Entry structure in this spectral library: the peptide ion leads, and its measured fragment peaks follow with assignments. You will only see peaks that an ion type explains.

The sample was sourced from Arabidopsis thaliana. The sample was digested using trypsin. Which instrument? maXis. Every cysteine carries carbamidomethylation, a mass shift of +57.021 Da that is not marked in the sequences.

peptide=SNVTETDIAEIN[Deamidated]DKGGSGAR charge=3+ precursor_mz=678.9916
m/z 867.911, intensity 999, label y17²⁺
m/z 817.388, intensity 478, label y16²⁺
m/z 752.866, intensity 467, label y15²⁺
m/z 862.402, intensity 455, label y9
m/z 917.445, intensity 253, label y18²⁺
m/z 747.373, intensity 246, label y8
m/z 301.151, intensity 223, label b3
m/z 702.341, intensity 205, label y14²⁺
m/z 975.484, intensity 198, label y10
m/z 588.286, intensity 192, label y12²⁺
m/z 644.827, intensity 154, label y13²⁺
m/z 1175.565, intensity 148, label y12
m/z 202.082, intensity 138, label b2
m/z 1104.528, intensity 136, label y11
m/z 385.172, intensity 132, label b4-NH3
m/z 504.251, intensity 125, label y6
m/z 632.347, intensity 119, label y7
m/z 808.384, intensity 113, label y16-H2O²⁺
m/z 402.198, intensity 105, label b4
m/z 447.172, intensity 93, label TETD internal
m/z 374.190, intensity 90, label y8²⁺
m/z 859.404, intensity 87, label y17-NH3²⁺
m/z 488.245, intensity 80, label y10²⁺
m/z 431.704, intensity 69, label y9²⁺
m/z 552.768, intensity 68, label y11²⁺
m/z 273.156, intensity 62, label a3
Match confidence: 0.99

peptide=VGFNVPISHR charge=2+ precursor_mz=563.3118
m/z 609.347, intensity 999, label y5
m/z 592.319, intensity 116, label y5-NH3
m/z 822.458, intensity 115, label y7
m/z 319.139, intensity 87, label GFN internal
m/z 382.181, intensity 84, label y3-NH3
m/z 418.206, intensity 82, label b4
m/z 399.209, intensity 74, label y3
m/z 262.117, intensity 70, label FN internal
m/z 512.292, intensity 62, label y4
m/z 708.415, intensity 60, label y6
m/z 225.097, intensity 43, label SH internal
m/z 435.233, intensity 39, label PISH internal
m/z 401.180, intensity 32, label b4-NH3
m/z 304.165, intensity 30, label b3
m/z 805.437, intensity 29, label y7-NH3
m/z 517.272, intensity 29, label b5
Match confidence: 0.99

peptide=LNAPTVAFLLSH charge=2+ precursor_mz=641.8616
m/z 228.135, intensity 999, label b2
m/z 356.194, intensity 685, label y3
m/z 984.545, intensity 600, label y9
m/z 616.351, intensity 501, label y5
m/z 431.263, intensity 492, label VAFL internal
m/z 469.274, intensity 412, label y4
m/z 687.384, intensity 386, label y6
m/z 814.452, intensity 371, label b8
Match confidence: 0.99